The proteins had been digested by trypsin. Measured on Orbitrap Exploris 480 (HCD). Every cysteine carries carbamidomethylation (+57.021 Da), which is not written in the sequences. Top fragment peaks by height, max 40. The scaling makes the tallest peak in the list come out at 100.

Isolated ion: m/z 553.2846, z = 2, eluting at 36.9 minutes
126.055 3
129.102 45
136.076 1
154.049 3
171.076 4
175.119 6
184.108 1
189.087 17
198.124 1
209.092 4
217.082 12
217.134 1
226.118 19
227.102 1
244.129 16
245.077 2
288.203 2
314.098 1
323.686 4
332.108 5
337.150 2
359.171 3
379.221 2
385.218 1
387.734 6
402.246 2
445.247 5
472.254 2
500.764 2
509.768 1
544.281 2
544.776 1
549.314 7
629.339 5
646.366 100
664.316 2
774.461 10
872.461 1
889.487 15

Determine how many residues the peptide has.
The peptide has 9 residues.

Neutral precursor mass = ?
It is 1104.555 Da, since (m/z − 1.00728) × 2 gives that value.

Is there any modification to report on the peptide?
No, nothing to report.

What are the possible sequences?
1. SEDKPFNLR [0.99]

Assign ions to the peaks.
646.366	y5
189.087	a2
244.129	int(DK)
889.487	y7
217.082	b2
774.461	y6
549.314	y4
175.119	y1
387.734	y6++
445.247	y7++
629.339	y5-NH3
332.108	b3
323.686	y5++
359.171	int(PFN)
402.246	y3
544.281	p-H2O++
500.764	y8-H2O++
288.203	y2
379.221	y6-NH3++
245.077	int(ED)
472.254	int(PFNL)
385.218	y3-NH3
314.098	b3-H2O
509.768	y8++
544.776	p-NH3++
872.461	y7-NH3

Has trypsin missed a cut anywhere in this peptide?
No missed cleavages.

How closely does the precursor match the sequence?
The m/z calculates to 553.2855, so the error is -1.6 ppm.